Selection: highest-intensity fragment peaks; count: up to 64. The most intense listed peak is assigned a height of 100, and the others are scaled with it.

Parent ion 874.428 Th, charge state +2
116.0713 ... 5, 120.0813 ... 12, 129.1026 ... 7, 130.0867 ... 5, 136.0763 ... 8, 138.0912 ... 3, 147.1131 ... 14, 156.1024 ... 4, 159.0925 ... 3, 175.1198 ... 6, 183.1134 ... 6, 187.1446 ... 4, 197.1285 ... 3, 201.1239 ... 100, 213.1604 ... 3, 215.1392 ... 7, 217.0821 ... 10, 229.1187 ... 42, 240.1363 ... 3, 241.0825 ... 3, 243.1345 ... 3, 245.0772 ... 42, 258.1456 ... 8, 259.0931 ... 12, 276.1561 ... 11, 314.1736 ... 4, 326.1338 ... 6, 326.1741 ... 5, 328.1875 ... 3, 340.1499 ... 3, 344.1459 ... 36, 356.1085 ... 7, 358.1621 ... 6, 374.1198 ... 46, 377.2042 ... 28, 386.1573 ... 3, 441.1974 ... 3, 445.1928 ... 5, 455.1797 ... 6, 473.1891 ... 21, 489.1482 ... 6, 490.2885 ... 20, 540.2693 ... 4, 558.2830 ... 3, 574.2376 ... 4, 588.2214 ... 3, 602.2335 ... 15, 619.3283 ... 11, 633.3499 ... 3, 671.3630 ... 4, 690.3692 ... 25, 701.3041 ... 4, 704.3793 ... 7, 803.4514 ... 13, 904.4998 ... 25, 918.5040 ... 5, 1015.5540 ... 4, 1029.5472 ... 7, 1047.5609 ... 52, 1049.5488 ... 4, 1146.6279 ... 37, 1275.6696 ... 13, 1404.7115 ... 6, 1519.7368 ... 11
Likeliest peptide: DIDEEVE[Methyl]TLAELTEK (probable, 90%)
Modified residues: methylation on E7
Chemical formula: C74H122N16O32
Calculated monoisotopic mass: 1746.8411 Da
Protein: Trigger factor (tig, P80698)
Observed mass: 1746.841 Da
Ions assigned:
116.0713 ... 5 <?>, 120.0813 ... 12 <?>, 129.1026 ... 7 <y1-H2O>, 130.0867 ... 5 <y1-NH3>, 136.0763 ... 8 <?>, 138.0912 ... 3 <?>, 147.1131 ... 14 <y1>, 156.1024 ... 4 <?>, 159.0925 ... 3 <?>, 175.1198 ... 6 <?>, 183.1134 ... 6 <?>, 187.1446 ... 4 <int(TL-CO)>, 197.1285 ... 3 <int(TL-H2O)>, 201.1239 ... 100 <a2>, 213.1604 ... 3 <?>, 215.1392 ... 7 <int(TL)>, 217.0821 ... 10 <int(DE-CO)>, 229.1187 ... 42 <b2>, 240.1363 ... 3 <?>, 241.0825 ... 3 <int(EE-H2O)>, 243.1345 ... 3 <int(VE[Methyl])>, 245.0772 ... 42 <int(DE)>, 258.1456 ... 8 <y2-H2O>, 259.0931 ... 12 <int(EE)>, 276.1561 ... 11 <y2>, 314.1736 ... 4 <int(LAE)>, 326.1338 ... 6 <b3-H2O>, 326.1741 ... 5 <?>, 328.1875 ... 3 <?>, 340.1499 ... 3 <int(IDE-H2O)>, 344.1459 ... 36 <b3>, 356.1085 ... 7 <int(DEE-H2O)>, 358.1621 ... 6 <int(IDE)>, 374.1198 ... 46 <int(DEE)>, 377.2042 ... 28 <y3>, 386.1573 ... 3 <?>, 441.1974 ... 3 <?>, 445.1928 ... 5 <a4>, 455.1797 ... 6 <b4-H2O>, 473.1891 ... 21 <b4>, 489.1482 ... 6 <?>, 490.2885 ... 20 <y4>, 540.2693 ... 4 <?>, 558.2830 ... 3 <?>, 574.2376 ... 4 <a5>, 588.2214 ... 3 <?>, 602.2335 ... 15 <b5>, 619.3283 ... 11 <y5>, 633.3499 ... 3 <?>, 671.3630 ... 4 <?>, 690.3692 ... 25 <y6>, 701.3041 ... 4 <b6>, 704.3793 ... 7 <?>, 803.4514 ... 13 <y7>, 904.4998 ... 25 <y8>, 918.5040 ... 5 <?>, 1015.5540 ... 4 <?>, 1029.5472 ... 7 <y9-H2O>, 1047.5609 ... 52 <y9>, 1049.5488 ... 4 <?>, 1146.6279 ... 37 <y10>, 1275.6696 ... 13 <y11>, 1404.7115 ... 6 <y12>, 1519.7368 ... 11 <y13>

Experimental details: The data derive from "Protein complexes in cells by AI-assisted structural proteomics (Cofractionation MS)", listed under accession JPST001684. Sample: Bacillus subtilis subsp. subtilis str. 168. Digestion enzyme: trypsin. Recorded on Q Exactive.